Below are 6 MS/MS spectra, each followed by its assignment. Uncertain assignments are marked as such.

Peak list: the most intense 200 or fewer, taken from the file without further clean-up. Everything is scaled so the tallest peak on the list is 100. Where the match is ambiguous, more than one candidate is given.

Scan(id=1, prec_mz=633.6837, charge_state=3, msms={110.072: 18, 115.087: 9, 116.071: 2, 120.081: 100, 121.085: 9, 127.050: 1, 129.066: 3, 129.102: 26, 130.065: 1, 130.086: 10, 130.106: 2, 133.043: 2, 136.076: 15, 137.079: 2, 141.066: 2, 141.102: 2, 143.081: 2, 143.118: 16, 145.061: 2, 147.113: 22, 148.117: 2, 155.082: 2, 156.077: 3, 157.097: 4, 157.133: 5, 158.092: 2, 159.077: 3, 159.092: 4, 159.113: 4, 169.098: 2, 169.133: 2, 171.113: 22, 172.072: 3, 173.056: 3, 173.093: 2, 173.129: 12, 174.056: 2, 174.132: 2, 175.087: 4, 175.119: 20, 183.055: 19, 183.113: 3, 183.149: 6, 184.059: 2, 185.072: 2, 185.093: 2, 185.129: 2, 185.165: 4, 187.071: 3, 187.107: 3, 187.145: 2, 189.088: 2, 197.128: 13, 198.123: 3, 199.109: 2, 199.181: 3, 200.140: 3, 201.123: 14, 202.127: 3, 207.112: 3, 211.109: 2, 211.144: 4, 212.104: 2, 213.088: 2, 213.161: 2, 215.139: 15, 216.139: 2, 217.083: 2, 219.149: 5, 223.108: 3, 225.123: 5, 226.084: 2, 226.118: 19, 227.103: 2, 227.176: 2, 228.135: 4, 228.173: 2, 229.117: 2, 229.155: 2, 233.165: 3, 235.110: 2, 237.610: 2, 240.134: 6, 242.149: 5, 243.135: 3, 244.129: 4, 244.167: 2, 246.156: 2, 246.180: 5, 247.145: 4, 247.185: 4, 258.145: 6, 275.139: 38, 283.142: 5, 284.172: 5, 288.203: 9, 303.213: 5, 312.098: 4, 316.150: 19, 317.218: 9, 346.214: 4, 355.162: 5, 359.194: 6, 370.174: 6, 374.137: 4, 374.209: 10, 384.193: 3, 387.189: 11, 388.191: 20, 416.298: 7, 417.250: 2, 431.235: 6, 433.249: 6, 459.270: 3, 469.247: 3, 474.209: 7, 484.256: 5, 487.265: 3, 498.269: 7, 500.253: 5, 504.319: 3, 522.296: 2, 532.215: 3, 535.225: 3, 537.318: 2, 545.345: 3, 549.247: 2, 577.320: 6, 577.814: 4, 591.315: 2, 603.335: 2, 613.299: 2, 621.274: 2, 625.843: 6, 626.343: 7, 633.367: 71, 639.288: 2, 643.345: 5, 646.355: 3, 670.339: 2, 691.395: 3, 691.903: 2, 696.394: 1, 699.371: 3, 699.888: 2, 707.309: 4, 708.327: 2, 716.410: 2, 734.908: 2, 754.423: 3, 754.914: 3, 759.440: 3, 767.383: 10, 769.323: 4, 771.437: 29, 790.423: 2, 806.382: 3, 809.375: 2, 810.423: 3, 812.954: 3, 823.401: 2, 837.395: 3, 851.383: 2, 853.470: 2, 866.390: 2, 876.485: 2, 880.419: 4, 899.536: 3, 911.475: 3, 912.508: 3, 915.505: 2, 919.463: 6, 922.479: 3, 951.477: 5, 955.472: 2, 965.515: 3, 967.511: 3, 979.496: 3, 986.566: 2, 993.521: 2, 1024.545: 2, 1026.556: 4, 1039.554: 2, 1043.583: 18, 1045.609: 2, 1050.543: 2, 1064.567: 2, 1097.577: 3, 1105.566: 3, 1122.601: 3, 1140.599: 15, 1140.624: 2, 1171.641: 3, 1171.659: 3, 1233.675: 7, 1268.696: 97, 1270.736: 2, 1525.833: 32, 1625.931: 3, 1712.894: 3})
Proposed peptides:
1. [Formyl]-VFVGSLPQGSKPEELRK	strong, 85%
Peaks accounted for:
120.081,imm(F)
1268.696,y11
275.139,b2
1525.833,y14
771.437,y6
129.102,y1-18
147.113,y1
226.118,internal PQ
1043.583,y9
215.139,internal EL-28
201.123,internal SL
173.129,internal SL-28
374.209,b3
130.086,y1-17
121.085,imm(F) M+1
416.298,y3
498.269,internal PQGSK
626.343,y11-17^2
183.149,internal LP-28
625.843,y11-18^2
577.320,y10-18^2
240.134,internal GSL-18
370.174,internal PQGS
258.145,internal GSL
225.123,internal EL-18
303.213,y2
283.142,internal PQG
500.253,b5-18
244.129,internal VGS
346.214,a3
157.097,internal VG
211.144,internal LP
577.814,y10-17^2
247.145,a2
1026.556,y9-17
198.123,internal PQ-28
243.135,internal EL
183.113,internal SL-18
691.395,y12^2
754.914,y14-17^2
202.127,internal SL M+1
1171.641,y10
899.536,y7
812.954,y15^2
200.140,y3-17^2
545.345,y4
986.566,y8
734.908,y13^2
148.117,y1 M+1
522.296,y9^2
174.132,internal SL-28 M+1
145.061,internal GS
130.106,y1-18 M+1
691.903,y12^2 M+1
199.109,internal PE-28
227.103,internal PE
127.050,internal GS-18

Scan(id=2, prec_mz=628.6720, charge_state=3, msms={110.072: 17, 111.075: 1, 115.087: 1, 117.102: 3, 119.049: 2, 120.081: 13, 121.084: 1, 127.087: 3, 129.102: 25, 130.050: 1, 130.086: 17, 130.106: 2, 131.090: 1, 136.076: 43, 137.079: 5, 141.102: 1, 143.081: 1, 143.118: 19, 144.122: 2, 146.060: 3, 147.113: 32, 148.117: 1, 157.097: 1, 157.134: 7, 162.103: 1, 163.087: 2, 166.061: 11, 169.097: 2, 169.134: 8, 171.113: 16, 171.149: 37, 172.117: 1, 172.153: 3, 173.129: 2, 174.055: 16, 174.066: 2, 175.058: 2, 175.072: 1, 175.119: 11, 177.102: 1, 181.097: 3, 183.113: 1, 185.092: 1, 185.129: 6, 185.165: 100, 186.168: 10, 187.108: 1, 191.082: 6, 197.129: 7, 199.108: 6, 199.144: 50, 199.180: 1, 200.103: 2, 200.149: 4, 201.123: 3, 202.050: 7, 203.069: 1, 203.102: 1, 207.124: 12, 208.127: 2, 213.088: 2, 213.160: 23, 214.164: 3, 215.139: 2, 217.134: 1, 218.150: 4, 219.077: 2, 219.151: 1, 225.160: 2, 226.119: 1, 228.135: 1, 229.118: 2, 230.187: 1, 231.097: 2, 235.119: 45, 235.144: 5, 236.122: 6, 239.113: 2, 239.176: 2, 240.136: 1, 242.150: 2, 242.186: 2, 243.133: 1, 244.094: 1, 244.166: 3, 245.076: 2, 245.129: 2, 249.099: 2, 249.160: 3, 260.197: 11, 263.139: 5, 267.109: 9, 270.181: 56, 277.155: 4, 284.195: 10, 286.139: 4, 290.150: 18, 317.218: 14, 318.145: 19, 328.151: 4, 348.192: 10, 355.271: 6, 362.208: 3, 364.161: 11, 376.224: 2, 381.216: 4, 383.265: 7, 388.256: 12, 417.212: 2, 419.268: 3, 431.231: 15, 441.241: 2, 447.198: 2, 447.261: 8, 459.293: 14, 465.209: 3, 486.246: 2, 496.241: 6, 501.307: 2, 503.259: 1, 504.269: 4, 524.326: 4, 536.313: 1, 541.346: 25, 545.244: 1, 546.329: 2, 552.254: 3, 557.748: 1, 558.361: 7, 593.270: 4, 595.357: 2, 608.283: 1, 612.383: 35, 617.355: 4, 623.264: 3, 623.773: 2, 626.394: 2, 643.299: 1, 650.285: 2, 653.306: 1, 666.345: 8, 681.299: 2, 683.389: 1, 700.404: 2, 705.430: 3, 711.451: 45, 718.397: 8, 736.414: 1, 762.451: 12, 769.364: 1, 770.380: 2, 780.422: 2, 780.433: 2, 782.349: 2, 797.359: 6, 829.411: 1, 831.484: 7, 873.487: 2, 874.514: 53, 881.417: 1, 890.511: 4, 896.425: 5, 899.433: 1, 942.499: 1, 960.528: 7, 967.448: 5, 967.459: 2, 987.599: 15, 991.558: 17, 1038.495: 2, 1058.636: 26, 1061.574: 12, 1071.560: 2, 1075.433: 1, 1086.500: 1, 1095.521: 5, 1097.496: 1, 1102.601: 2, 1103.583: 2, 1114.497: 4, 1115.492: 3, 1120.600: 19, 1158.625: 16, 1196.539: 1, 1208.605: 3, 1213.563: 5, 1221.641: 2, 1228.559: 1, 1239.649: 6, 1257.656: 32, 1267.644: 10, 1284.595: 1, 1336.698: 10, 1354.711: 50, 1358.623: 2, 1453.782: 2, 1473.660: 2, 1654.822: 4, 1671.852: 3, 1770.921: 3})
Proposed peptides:
1. LVW[Dioxidation]VPHETQGFVAAGIK	strong, 90%
Peaks accounted for:
185.165,a2
1354.711,y13
1257.656,y12
147.113,y1
129.102,y1-18
213.160,b2
1120.600,y11
110.072,imm(H)
991.558,y10
130.086,y1-17
431.231,b3
459.293,y5
317.218,y3
120.081,imm(F)
388.256,y4
762.451,y8
260.197,y2
364.161,internal PHE
1336.698,y13-18
186.168,a2 M+1
558.361,y6
1239.649,y12-18
593.270,internal PHETQ
1654.822,y15-17
890.511,y9
1671.852,y15
465.209,internal PHET
705.430,y7
1770.921,y16
214.164,b2 M+1
552.254,internal W[Dioxidation]VPH
1453.782,y14
417.212,internal VW[Dioxidation]V
200.103,internal AAG
1103.583,y11-17
650.285,internal PHETQG
873.487,y9-17
130.106,y1-18 M+1
242.186,y2-18
242.150,internal VAA
148.117,y1 M+1
131.090,y1-17 M+1
111.075,imm(H) M+1
121.084,imm(F) M+1
942.499,p^2

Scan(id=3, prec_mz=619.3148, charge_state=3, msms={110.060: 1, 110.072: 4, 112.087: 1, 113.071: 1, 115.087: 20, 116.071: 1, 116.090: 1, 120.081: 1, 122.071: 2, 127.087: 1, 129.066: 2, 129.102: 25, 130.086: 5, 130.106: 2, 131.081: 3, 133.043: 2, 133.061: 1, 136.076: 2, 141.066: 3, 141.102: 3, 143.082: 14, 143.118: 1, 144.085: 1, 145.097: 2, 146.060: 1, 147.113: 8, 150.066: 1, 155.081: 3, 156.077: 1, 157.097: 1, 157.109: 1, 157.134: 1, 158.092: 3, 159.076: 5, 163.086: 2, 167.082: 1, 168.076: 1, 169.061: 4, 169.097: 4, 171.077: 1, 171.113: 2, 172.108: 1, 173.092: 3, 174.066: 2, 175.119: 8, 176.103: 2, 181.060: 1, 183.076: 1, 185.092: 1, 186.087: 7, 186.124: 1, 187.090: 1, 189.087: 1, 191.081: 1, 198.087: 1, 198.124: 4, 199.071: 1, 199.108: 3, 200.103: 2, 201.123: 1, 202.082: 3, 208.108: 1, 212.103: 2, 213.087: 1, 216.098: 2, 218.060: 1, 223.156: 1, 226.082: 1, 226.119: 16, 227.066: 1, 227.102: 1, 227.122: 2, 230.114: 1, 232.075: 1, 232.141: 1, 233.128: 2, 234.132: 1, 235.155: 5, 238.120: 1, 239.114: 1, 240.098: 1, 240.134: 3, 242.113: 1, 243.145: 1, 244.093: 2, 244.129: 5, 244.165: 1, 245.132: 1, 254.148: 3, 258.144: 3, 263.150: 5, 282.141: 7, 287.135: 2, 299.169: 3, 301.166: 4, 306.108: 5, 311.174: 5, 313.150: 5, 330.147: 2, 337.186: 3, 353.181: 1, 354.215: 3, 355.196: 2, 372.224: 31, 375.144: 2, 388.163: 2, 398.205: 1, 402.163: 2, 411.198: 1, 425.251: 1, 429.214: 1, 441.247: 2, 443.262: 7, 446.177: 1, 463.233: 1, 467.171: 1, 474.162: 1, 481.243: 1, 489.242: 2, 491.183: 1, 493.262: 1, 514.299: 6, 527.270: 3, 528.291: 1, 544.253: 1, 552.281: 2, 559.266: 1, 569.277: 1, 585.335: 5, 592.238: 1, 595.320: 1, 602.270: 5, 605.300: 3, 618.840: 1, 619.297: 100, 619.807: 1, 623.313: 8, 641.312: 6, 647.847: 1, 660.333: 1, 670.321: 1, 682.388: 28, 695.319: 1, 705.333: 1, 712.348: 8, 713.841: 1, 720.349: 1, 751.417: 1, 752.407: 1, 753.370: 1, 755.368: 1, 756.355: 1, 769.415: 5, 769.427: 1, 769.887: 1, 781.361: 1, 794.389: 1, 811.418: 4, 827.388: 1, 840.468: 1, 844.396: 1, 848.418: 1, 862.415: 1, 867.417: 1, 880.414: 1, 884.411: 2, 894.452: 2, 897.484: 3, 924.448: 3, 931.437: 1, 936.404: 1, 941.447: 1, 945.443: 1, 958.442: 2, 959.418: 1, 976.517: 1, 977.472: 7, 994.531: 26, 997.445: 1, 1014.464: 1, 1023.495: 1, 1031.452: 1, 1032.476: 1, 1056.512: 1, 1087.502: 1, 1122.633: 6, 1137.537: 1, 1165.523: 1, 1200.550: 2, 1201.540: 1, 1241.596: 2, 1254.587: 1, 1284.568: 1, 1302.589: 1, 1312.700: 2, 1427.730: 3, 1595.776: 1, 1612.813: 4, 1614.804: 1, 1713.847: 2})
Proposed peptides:
1. AATGQDW[Trp->Kynurenin]KPGASPAAAPQK	strong, 90%
Peaks accounted for:
372.224,y3
682.388,y7
994.531,y11
129.102,y1-18
115.087,a2
226.119,b3-18
143.082,b2
147.113,y1
443.262,y4
186.087,internal GQ
514.299,y5
1122.633,y12
159.076,internal TG
306.108,internal DW[Trp->Kynurenin]
130.086,y1-17
585.335,y6
313.150,internal PGAS
244.129,b3
311.174,internal PAAA
769.415,y8
1612.813,y16
169.097,internal PA
258.144,y2-17
240.134,internal PAA
141.066,internal TG-18
1427.730,y14
141.102,internal PA-28
131.081,internal TG-28
158.092,internal GQ-28
155.081,internal PG
897.484,y10
173.092,internal AT
354.215,y3-18
287.135,internal TGQ
244.093,internal QD
402.163,internal TGQD
212.103,internal ATG-18
1713.847,y17
216.098,internal GAS
1312.700,y13
145.097,internal AT-28
355.196,y3-17
129.066,internal GA
227.122,b3-18 M+1
130.106,y1-18 M+1
157.097,internal SP-28
751.417,y8-18
185.092,internal SP
127.087,internal PG-28
481.243,internal PGASPA
1254.587,b13-17
411.198,b5-18
769.887,y15-17^2
425.251,y4-18
1595.776,y16-17
144.085,b2 M+1
429.214,b5
167.082,internal SP-18
976.517,y11-18
844.396,b8-18
848.418,y17-18^2
230.114,internal ATG
116.090,a2 M+1
647.847,y13-18^2
941.447,b9-18
245.132,b3 M+1
198.087,internal GAS-18
187.090,internal GQ M+1

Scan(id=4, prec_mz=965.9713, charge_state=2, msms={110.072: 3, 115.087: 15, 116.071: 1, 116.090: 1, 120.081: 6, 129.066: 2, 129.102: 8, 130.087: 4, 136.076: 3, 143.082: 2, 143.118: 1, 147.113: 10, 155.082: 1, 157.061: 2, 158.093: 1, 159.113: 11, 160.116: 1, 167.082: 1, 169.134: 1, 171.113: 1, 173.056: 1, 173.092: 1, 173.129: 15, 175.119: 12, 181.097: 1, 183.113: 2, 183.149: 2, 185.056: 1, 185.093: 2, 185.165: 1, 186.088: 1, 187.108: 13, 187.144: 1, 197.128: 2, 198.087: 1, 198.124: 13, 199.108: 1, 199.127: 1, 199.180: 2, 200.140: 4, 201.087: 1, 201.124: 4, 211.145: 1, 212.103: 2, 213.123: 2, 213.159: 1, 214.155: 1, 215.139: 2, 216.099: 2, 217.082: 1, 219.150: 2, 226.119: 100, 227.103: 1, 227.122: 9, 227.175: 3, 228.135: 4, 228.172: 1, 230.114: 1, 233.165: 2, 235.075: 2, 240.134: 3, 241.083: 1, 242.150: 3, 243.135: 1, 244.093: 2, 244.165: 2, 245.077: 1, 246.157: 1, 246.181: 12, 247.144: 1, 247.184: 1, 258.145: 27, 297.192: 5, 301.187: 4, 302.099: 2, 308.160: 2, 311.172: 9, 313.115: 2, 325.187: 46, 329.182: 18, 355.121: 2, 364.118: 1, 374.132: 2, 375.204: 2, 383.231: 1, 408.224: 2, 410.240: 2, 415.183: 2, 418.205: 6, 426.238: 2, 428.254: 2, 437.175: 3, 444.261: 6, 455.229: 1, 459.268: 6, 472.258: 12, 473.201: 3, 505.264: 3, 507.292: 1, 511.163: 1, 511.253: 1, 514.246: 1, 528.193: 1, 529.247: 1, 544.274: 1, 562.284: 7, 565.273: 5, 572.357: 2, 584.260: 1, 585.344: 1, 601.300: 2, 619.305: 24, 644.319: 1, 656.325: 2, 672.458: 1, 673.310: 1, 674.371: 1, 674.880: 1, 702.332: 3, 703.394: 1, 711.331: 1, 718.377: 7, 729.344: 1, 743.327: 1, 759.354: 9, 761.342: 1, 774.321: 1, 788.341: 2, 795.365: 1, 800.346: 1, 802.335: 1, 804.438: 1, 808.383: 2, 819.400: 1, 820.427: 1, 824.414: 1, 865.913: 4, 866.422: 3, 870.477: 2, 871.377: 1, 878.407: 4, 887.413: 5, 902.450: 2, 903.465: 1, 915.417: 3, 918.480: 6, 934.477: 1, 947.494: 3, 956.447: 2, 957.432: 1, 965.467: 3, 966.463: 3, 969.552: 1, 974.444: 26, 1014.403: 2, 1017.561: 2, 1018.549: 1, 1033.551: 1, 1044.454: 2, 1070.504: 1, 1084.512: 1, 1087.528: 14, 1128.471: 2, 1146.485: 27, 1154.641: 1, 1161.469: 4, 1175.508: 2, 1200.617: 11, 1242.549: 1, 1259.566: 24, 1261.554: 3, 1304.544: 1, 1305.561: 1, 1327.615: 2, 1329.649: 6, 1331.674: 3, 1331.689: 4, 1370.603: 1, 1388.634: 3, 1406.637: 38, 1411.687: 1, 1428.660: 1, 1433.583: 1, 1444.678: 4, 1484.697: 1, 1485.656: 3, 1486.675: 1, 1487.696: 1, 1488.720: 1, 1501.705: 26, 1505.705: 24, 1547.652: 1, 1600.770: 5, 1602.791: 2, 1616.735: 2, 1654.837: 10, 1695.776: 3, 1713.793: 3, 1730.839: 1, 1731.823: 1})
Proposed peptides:
1. TVPQVFIN[Ammonia-loss]GNC[Carbamidomethyl]VGGGSDVK	very weak, 35%
2. TVPQVFINGN[Ammonia-loss]C[Carbamidomethyl]VGGGSDVK	very weak, 35%
Same sequence; the site is what is uncertain.
Peaks accounted for (first sequence):
325.187,internal VPQ
1406.637,y14
1146.485,y12
974.444,y10-18
1505.705,y15
619.305,y7
1259.566,y13
173.129,a2
246.181,y2
472.258,internal PQVF
147.113,y1
129.102,y1-18
562.284,y6
718.377,y8
120.081,imm(F)
130.087,y1-17
201.124,b2
865.913,y17^2
878.407,y9
1713.793,y17-17
505.264,y5
1388.634,y14-18
866.422,y17^2 M+1
1616.735,y16-17
808.383,y16-18^2
183.113,b2-18
408.224,b4-18
375.204,internal QVF
1128.471,y12-18
601.300,y7-18
426.238,b4
1487.696,y15-18
585.344,internal PQVFI
228.172,y2-18
507.292,b5-18
247.184,y2 M+1
1242.549,y13-17
544.274,y6-18

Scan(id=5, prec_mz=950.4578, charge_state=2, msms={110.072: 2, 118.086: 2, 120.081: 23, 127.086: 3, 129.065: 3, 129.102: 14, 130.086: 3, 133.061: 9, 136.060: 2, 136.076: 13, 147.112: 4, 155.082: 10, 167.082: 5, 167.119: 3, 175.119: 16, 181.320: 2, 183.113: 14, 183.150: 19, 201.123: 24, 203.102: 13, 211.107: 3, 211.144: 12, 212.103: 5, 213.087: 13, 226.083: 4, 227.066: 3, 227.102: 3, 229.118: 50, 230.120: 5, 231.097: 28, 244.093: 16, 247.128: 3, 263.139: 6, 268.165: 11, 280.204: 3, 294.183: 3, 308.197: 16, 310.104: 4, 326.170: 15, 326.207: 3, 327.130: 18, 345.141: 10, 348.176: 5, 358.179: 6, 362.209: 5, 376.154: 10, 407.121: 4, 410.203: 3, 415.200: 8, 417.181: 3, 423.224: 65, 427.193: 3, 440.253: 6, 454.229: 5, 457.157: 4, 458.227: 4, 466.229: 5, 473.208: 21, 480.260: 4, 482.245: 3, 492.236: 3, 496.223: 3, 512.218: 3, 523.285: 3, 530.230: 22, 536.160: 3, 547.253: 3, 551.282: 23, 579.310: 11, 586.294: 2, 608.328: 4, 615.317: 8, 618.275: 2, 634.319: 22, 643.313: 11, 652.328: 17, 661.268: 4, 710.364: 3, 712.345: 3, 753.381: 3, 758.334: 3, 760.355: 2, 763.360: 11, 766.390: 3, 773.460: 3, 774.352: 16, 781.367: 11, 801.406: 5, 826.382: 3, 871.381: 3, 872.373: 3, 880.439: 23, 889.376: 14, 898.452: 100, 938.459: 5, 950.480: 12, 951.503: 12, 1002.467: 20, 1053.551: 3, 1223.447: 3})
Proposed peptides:
1. DLM[Oxidation]GPLMDLPPIDQTEV	strong, 95%
Peaks accounted for:
898.452,y8
423.224,internal DLPP
229.118,b2
201.123,a2
880.439,y8-18
551.282,internal PPIDQ
530.230,b5
1002.467,b9
327.130,internal DQT-18
652.328,internal PPIDQT
308.197,internal LPP
774.352,b7
326.170,internal DLP
889.376,b8
643.313,b6
268.165,internal GPL
376.154,b3
345.141,internal DQT
615.317,a6
415.200,internal LM[Oxidation]GP
801.406,y7
348.176,y3
466.229,b5-64
454.229,internal PIDQ
230.120,b2 M+1
458.227,y4-18
512.218,b5-18
211.107,b2-18
871.381,b8-18
247.128,y2
118.086,y1

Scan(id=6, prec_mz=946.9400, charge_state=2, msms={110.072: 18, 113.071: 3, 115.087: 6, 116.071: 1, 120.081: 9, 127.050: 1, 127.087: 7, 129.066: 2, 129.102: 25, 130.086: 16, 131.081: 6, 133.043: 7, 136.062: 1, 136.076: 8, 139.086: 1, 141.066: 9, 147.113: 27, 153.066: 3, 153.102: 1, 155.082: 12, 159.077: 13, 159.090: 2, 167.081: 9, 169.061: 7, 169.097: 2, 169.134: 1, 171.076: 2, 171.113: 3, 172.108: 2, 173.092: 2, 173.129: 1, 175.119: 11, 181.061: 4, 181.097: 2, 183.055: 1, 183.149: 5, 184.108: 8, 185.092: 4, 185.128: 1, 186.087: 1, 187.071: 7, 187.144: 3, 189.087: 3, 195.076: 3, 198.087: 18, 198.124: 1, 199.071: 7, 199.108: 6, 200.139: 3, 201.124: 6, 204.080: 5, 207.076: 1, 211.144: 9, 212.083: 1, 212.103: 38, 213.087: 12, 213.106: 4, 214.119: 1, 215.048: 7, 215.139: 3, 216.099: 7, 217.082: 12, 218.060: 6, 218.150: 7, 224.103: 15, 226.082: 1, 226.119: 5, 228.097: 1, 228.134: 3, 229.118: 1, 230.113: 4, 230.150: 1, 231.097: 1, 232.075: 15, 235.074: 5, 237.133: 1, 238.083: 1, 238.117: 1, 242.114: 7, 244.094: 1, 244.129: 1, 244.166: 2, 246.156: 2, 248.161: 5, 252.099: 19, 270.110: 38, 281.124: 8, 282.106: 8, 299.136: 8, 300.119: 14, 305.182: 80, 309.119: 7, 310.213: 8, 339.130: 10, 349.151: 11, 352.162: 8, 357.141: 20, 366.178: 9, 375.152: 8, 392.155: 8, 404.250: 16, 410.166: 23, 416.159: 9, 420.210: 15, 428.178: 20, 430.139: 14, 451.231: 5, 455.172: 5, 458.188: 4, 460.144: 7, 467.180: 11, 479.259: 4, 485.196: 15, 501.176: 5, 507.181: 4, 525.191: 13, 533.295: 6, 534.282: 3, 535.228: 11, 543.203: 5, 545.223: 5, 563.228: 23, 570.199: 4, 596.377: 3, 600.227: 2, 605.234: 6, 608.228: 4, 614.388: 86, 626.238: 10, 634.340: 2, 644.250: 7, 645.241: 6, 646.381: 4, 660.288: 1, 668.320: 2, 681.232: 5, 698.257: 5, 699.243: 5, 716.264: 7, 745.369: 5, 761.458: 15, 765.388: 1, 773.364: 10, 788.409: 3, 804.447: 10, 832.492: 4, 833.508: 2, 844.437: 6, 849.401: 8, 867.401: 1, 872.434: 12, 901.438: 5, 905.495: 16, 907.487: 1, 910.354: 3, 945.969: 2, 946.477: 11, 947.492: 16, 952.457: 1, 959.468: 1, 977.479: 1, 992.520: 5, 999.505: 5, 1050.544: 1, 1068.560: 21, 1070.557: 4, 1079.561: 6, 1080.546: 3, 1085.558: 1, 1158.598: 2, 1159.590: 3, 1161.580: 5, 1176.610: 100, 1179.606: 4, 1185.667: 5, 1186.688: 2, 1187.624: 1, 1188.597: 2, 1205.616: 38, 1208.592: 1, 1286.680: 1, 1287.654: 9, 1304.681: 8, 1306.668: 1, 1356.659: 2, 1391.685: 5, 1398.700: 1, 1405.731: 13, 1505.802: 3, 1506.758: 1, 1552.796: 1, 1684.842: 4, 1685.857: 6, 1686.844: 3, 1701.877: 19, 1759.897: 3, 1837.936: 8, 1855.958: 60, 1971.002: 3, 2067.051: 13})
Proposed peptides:
1. AC[Carbamidomethyl]GPDSQPSC[Carbamidomethyl]AFPLVSAK isolated at M+1	very strong, 99%
Peaks accounted for:
1176.610,y11
614.388,y6
305.182,y3
270.110,internal GPD
147.113,y1
129.102,y1-18
563.228,internal PSC[Carbamidomethyl]AF
357.141,internal GPDS
428.178,internal PDSQ
404.250,y4
130.086,y1-17
761.458,y7
232.075,b2
300.119,internal PDS
430.139,internal C[Carbamidomethyl]GPD
120.081,imm(F)
416.159,internal PSC[Carbamidomethyl]A
1287.654,y12-17
1304.681,y12
282.106,internal PDS-18
310.213,internal PLV
716.264,b7
133.043,imm(C(cam))
218.150,y2
1079.561,y10
201.124,y2-17
699.243,b7-17
992.520,y9
204.080,a2
501.176,b5
1391.685,y13
698.257,b7-18
832.492,y8
570.199,b6-18
200.139,y2-18
1159.590,y11-17
596.377,y6-18
1158.598,y11-18

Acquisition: Species listed for the study: Spodoptera frugiperda and Trichoplusia ni. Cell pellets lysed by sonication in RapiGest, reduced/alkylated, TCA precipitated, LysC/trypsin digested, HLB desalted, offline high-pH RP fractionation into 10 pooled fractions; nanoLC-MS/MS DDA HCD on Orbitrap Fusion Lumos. Enzymatic digestion was performed using trypsin. Charge deconvolution was applied to those fragments whose charge was readable.